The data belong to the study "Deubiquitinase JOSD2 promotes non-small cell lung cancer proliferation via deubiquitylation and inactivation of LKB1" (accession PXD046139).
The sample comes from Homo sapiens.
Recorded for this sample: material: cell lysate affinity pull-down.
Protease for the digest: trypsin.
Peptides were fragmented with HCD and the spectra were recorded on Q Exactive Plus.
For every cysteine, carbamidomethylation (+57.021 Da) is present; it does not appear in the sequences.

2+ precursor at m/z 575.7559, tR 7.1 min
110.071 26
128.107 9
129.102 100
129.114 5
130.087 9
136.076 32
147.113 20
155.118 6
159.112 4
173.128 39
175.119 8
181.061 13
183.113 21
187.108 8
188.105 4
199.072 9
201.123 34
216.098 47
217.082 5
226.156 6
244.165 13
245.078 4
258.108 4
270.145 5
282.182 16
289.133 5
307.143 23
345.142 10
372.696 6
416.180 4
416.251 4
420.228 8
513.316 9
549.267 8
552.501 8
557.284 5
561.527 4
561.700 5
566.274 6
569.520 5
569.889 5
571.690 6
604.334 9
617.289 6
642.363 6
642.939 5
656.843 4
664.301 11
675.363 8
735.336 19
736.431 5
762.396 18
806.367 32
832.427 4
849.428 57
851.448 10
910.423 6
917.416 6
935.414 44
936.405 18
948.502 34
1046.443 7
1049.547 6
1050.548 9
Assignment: SQEAADEICK
Reliability: very strong, 99%
Modifications: only the fixed ones; Calculated mass: 1149.4972 Da; Mass error: +0.0 ppm; Matched intensity: 41%; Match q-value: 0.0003; Peptide ends: one end was not made by the enzyme
Labelled peaks: 147.11 (y1+) | 307.14 (y2+) | 420.23 (y3+) | 549.27 (y4+) | 664.30 (y5+) | 735.34 (y6+) | 806.37 (y7+) | 935.41 (y8+) | 216.10 (b2+) | 345.14 (b3+) | 416.18 (b4+) | 129.10 (y1-H2O+) | 130.09 (y1-NH3+) | 289.13 (y2-H2O+) | 917.42 (y8-H2O+) | 1046.44 (y9-NH3+) | 199.07 (b2-NH3+) | 188.11 (a2+) | 258.11 (internal AAD)